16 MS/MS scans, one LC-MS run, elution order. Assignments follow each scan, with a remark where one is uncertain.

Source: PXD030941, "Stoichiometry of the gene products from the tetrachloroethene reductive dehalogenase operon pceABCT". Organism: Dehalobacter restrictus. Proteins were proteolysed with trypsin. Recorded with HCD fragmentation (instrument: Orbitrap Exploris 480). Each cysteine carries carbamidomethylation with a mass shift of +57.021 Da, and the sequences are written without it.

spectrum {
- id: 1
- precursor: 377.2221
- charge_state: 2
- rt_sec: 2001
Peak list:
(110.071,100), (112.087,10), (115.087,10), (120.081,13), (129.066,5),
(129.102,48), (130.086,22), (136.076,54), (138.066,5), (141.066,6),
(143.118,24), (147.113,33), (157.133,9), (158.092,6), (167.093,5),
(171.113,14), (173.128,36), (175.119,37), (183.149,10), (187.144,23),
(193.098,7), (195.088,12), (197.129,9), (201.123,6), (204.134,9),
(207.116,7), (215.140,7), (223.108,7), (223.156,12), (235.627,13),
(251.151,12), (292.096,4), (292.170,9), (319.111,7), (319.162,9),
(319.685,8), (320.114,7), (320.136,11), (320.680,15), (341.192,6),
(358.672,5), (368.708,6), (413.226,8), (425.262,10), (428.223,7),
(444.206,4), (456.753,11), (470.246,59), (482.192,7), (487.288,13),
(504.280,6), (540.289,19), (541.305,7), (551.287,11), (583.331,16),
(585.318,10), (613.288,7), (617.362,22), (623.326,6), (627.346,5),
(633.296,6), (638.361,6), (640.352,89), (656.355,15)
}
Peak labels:
m/z 175.119: y1
m/z 413.226: y3
m/z 470.246: y4
m/z 235.627: y4++
m/z 583.331: y5
m/z 292.170: y5++
m/z 640.352: y6
m/z 320.680: y6++
m/z 171.113: b2
m/z 158.092: y1-NH3
m/z 623.326: y6-NH3
m/z 143.118: a2
m/z 368.708: precursor-NH3++
m/z 167.093: internal GH-CO
m/z 195.088: internal GH
m/z 110.071: imm H
m/z 112.087: imm R-NH3
Peptide: IGIGHTR
Probability: 0.75

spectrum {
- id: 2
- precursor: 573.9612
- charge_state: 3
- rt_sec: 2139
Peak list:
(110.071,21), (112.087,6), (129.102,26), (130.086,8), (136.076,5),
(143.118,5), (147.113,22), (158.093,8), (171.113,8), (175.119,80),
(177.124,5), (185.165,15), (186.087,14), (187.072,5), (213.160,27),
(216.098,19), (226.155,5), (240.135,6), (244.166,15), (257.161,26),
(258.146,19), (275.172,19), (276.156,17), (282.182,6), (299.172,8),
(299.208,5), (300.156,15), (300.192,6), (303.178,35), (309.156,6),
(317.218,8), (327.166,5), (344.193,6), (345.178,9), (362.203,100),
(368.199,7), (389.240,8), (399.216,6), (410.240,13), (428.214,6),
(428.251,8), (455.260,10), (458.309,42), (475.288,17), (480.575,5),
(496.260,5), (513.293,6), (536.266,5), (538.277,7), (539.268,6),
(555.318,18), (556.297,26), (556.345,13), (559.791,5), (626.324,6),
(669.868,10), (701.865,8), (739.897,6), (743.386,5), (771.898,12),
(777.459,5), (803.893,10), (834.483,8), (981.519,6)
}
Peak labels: nothing assigned
Peptide: none found

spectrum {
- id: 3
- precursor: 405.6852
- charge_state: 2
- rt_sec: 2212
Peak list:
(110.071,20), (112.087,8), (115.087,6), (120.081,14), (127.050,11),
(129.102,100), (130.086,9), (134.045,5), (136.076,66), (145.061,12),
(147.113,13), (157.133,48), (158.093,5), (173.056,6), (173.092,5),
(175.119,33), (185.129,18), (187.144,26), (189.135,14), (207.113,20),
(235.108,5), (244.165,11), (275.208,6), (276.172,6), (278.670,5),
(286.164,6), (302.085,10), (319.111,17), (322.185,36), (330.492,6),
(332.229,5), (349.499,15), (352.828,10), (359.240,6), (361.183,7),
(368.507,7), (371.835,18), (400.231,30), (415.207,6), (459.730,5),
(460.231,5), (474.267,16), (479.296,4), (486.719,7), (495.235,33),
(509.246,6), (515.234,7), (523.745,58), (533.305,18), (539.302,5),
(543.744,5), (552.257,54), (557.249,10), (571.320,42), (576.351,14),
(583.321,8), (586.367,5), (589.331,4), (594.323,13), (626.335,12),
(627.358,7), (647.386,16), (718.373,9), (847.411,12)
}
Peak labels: nothing assigned
Peptide: not identified

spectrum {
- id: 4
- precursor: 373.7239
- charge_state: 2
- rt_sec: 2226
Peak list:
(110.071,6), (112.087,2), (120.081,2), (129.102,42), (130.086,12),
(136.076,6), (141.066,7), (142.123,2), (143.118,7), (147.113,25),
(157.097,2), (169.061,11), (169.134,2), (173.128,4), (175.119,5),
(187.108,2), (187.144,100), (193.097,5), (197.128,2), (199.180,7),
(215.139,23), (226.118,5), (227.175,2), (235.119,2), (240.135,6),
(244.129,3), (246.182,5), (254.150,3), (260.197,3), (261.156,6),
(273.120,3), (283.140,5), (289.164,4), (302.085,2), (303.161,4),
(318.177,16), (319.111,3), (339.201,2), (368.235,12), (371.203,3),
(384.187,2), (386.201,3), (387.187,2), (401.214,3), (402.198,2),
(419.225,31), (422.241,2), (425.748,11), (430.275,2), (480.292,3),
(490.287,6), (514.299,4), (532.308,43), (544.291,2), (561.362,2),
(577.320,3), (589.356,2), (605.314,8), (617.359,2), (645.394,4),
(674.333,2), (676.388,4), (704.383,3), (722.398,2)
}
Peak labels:
m/z 147.113: y1
m/z 261.156: y2
m/z 318.177: y3
m/z 419.225: y4
m/z 532.308: y5
m/z 645.394: y6
m/z 215.139: b2
m/z 129.102: y1-H2O
m/z 130.086: y1-NH3
m/z 244.129: y2-NH3
m/z 401.214: y4-H2O
m/z 402.198: y4-NH3
m/z 514.299: y5-H2O
m/z 197.128: b2-H2O
m/z 187.144: a2
m/z 199.180: internal LI-CO
m/z 227.175: internal LI
m/z 273.120: internal TGN
m/z 386.201: internal ITGN
Peptide: TLITGNK
Probability: 0.98
Modified residues: none
Chemical formula: C32H59N9O11
Protein match: Large ribosomal subunit protein uL13 (rplM, A0A857DFT7)

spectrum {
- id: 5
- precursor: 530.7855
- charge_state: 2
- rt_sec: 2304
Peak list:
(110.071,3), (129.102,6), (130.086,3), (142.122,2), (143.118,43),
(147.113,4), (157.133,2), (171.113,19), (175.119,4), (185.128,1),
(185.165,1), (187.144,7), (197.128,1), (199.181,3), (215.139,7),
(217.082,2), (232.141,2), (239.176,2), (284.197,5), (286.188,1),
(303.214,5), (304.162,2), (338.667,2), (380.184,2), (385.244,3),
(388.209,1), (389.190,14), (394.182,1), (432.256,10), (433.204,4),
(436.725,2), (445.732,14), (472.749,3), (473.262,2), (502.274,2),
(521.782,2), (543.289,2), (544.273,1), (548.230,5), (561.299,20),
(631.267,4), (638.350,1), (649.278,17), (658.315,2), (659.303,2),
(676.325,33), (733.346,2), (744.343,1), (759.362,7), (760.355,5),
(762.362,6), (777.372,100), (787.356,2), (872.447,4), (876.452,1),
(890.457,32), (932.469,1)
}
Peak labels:
m/z 147.113: y1
m/z 303.214: y2
m/z 432.256: y3
m/z 561.299: y4
m/z 676.325: y5
m/z 338.667: y5++
m/z 777.372: y6
m/z 389.190: y6++
m/z 890.457: y7
m/z 445.732: y7++
m/z 502.274: y8++
m/z 171.113: b2
m/z 284.197: b3
m/z 385.244: b4
m/z 129.102: y1-H2O
m/z 130.086: y1-NH3
m/z 286.188: y2-NH3
m/z 543.289: y4-H2O
m/z 544.273: y4-NH3
m/z 658.315: y5-H2O
m/z 659.303: y5-NH3
m/z 759.362: y6-H2O
m/z 380.184: y6-H2O++
m/z 872.447: y7-H2O
m/z 436.725: y7-H2O++
m/z 143.118: a2
m/z 521.782: precursor-H2O++
m/z 187.144: internal IT-CO
m/z 197.128: internal IT-H2O
m/z 215.139: internal IT
m/z 217.082: internal TD
Peptide: GLITDEERK
Probability: 0.99
Modified residues: none
Chemical formula: C44H77N13O17
Protein match: DNA-directed RNA polymerase subunit beta' (rpoC, A0A857DFG1)

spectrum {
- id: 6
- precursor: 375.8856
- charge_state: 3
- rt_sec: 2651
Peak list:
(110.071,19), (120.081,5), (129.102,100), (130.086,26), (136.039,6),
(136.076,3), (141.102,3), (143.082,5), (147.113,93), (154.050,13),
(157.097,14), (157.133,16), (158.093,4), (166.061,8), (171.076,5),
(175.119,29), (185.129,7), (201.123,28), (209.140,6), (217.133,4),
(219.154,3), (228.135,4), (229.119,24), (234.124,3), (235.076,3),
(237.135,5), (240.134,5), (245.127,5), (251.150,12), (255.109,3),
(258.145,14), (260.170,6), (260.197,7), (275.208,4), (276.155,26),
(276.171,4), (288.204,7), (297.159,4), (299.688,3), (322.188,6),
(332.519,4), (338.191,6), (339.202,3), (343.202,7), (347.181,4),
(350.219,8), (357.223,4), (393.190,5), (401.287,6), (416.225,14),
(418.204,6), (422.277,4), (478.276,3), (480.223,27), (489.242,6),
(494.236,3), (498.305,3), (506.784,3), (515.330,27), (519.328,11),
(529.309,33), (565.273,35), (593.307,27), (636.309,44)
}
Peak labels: nothing assigned
Peptide: unidentified

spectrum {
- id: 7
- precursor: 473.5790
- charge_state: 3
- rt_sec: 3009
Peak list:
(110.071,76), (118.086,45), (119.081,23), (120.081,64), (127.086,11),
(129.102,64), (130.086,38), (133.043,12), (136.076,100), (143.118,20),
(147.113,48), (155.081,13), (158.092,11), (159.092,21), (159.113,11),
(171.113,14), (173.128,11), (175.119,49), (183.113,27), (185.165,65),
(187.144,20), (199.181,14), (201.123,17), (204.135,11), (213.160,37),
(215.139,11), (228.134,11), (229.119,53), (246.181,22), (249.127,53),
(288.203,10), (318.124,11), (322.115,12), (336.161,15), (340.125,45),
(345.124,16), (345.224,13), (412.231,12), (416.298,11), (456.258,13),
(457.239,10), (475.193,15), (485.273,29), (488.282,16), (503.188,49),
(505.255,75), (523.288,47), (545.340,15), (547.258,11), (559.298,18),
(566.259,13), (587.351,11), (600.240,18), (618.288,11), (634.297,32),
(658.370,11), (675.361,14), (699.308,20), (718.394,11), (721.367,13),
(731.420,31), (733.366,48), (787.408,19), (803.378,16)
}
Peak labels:
m/z 147.113: y1
m/z 416.298: y3
m/z 545.340: y4
m/z 731.420: y5
m/z 129.102: y1-H2O
m/z 130.086: y1-NH3
m/z 457.239: y7-NH3++
m/z 133.043: imm C(cam)
m/z 159.092: imm W
Peptide: TCLNAQWEIRK
Probability: 0.75

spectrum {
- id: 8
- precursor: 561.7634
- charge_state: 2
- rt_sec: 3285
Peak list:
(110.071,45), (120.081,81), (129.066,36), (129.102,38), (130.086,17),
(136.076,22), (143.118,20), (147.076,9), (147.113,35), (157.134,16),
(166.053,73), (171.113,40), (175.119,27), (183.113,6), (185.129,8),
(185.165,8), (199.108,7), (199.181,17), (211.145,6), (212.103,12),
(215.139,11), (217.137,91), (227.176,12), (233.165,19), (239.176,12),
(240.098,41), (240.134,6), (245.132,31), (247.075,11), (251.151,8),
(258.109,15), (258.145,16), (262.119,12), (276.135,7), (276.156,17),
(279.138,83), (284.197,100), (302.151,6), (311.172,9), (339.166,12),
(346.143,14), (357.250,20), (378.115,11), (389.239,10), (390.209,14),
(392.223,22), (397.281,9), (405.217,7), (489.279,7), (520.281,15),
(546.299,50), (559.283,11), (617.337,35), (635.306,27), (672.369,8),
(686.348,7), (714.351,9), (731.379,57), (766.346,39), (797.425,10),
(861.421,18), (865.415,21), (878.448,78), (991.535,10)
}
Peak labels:
m/z 147.113: y1
m/z 276.156: y2
m/z 389.239: y3
m/z 520.281: y4
m/z 635.306: y5
m/z 766.346: y6
m/z 865.415: y7
m/z 258.109: b2
m/z 129.102: y1-H2O
m/z 130.086: y1-NH3
m/z 258.145: y2-H2O
m/z 240.098: b2-H2O
m/z 339.166: b3-H2O
Peptide: EQVMDMIEK
Probability: 0.99
Modified residues: none
Chemical formula: C46H79N11O17S2
Protein match: Protein translocase subunit SecA (secA, A0A857DLM9)

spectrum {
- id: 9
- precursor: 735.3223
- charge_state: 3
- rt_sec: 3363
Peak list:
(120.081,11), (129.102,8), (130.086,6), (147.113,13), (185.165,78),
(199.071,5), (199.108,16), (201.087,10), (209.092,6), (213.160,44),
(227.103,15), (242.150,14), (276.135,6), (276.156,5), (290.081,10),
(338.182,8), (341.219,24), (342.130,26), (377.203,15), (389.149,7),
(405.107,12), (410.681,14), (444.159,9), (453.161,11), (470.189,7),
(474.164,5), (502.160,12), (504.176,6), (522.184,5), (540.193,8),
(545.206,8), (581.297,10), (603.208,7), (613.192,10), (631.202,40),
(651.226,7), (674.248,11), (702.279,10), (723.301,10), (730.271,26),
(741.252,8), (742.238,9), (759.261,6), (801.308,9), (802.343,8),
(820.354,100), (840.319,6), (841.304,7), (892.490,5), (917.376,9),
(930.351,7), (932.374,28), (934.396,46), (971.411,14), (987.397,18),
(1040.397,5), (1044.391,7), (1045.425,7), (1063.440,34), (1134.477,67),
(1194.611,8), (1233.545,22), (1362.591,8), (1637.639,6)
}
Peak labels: nothing assigned
Peptide: no reliable match

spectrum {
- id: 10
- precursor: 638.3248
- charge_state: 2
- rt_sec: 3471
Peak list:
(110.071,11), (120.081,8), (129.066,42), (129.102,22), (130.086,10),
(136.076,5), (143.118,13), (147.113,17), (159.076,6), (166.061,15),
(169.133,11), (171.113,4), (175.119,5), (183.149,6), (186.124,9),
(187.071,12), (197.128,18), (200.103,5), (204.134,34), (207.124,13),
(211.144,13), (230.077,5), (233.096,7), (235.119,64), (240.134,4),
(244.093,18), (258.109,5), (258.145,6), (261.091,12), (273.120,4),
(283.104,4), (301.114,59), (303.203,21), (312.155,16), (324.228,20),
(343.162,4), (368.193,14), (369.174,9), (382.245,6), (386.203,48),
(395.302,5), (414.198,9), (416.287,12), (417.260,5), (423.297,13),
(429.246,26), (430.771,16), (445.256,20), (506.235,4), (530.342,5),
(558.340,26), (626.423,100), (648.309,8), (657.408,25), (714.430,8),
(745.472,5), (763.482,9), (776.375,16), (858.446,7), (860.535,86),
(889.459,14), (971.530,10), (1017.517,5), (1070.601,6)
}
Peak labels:
m/z 147.113: y1
m/z 429.246: y4
m/z 261.091: b2
m/z 129.102: y1-H2O
m/z 130.086: y1-NH3
m/z 258.145: y2-NH3
m/z 233.096: a2
Peptide: MEVCTLIPGQK
Probability: 0.65

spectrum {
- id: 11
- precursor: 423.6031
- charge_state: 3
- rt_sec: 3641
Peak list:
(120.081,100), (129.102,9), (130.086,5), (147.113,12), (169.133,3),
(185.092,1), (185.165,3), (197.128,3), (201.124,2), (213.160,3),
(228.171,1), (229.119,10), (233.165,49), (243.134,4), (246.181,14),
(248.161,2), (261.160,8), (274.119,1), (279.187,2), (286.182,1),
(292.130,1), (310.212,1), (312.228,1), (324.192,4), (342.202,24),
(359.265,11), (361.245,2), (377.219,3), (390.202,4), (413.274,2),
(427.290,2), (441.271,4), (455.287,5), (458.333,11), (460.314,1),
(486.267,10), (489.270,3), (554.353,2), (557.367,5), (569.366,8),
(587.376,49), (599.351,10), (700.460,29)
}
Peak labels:
m/z 147.113: y1
m/z 248.161: y2
m/z 361.245: y3
m/z 460.314: y4
m/z 557.367: y5
m/z 279.187: y5++
m/z 486.267: b4
m/z 599.351: b5
m/z 129.102: y1-H2O
m/z 130.086: y1-NH3
m/z 441.271: y8-NH3++
Peptide: IRTDLLPVLTK
Probability: 0.90
Modified residues: none
Chemical formula: C58H105N15O16
Protein match: Nucleotidyl transferase AbiEii/AbiGii toxin family protein (GQ588_02195, A0A857DGY0)
Likely interfering peptide: FLEVLVK/2 at m/z 424.27, with y2 246.181, b2 261.160, y3 359.265, b3 390.202, y4 458.333, b4 489.270, y5 587.376, y6 700.460

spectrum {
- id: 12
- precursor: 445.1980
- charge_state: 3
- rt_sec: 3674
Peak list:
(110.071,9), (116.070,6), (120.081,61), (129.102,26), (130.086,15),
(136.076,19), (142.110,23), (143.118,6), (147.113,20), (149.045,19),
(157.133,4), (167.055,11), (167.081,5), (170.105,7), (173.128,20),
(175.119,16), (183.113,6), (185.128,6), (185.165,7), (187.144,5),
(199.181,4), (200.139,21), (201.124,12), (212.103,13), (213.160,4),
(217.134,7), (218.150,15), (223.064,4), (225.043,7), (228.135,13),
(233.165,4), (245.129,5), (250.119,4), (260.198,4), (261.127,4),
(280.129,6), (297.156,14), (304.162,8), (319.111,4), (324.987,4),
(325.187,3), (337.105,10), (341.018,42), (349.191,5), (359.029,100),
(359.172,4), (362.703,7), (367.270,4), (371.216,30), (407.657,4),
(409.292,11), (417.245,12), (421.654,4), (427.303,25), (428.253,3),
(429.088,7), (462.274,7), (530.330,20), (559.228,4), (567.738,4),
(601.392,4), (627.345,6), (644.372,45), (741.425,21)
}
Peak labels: nothing assigned
Peptide: unknown

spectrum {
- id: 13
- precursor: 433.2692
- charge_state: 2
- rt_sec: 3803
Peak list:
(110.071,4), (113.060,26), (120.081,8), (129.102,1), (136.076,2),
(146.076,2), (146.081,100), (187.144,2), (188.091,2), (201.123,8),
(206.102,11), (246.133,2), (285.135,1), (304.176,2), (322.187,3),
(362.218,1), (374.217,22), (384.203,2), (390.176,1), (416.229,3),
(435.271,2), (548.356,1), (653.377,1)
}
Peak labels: nothing assigned
Peptide: unknown

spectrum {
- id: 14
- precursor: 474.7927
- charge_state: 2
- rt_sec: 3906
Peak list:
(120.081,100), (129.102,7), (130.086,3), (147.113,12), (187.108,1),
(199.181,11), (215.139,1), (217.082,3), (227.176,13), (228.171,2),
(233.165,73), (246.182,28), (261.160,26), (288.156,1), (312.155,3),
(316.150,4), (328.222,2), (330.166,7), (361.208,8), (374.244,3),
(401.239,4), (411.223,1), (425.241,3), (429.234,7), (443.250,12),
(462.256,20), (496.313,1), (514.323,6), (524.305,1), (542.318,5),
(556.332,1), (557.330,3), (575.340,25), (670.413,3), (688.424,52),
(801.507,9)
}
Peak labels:
m/z 147.113: y1
m/z 246.182: y2
m/z 361.208: y3
m/z 462.256: y4
m/z 575.340: y5
m/z 688.424: y6
m/z 801.507: y7
m/z 261.160: b2
m/z 374.244: b3
m/z 129.102: y1-H2O
m/z 130.086: y1-NH3
m/z 228.171: y2-H2O
m/z 557.330: y5-H2O
m/z 670.413: y6-H2O
m/z 233.165: a2
m/z 199.181: internal LL-CO
m/z 215.139: internal LT
m/z 217.082: internal TD
m/z 227.176: internal LL
m/z 312.155: internal LTD-H2O
m/z 316.150: internal TDV
m/z 328.222: internal LLT
m/z 330.166: internal LTD
m/z 429.234: internal LTDV
m/z 443.250: internal LLTD
m/z 120.081: imm F
Peptide: FLLLTDVK
Probability: 0.99
Modified residues: none
Chemical formula: C46H77N9O12
Protein match: Acetylglutamate kinase (argB, A0A857DFU9)

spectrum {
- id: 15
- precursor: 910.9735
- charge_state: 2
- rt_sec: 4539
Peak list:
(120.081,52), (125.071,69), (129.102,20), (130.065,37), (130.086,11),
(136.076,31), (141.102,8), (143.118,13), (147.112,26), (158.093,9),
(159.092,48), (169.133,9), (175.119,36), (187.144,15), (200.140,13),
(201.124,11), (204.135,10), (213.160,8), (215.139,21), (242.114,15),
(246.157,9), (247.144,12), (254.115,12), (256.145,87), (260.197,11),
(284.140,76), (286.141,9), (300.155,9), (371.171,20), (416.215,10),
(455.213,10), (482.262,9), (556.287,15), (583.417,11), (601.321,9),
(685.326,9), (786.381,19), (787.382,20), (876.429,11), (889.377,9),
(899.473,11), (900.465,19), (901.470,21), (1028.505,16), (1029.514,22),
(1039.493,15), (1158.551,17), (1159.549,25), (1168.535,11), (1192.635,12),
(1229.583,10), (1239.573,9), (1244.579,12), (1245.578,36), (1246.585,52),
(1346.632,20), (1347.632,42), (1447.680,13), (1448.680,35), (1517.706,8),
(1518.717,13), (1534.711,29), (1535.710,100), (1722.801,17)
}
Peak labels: nothing assigned
Peptide: none found
Part of the spectrum fits: EGTTEEELLQVLM(+15.99)AEYSVDEDIAK/3 at m/z 910.10, with y1 147.112, y8 876.429, b8 889.377, y9 1039.493, y10 1168.535, b11 1229.583, y11 1239.573

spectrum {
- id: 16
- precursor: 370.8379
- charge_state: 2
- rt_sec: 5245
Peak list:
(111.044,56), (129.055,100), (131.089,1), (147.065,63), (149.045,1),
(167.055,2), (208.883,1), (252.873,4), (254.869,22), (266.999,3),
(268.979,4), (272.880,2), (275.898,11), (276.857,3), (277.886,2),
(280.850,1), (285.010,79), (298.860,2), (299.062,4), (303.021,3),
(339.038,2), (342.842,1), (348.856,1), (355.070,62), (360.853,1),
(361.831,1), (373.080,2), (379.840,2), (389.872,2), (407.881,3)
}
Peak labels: nothing assigned
Peptide: unassigned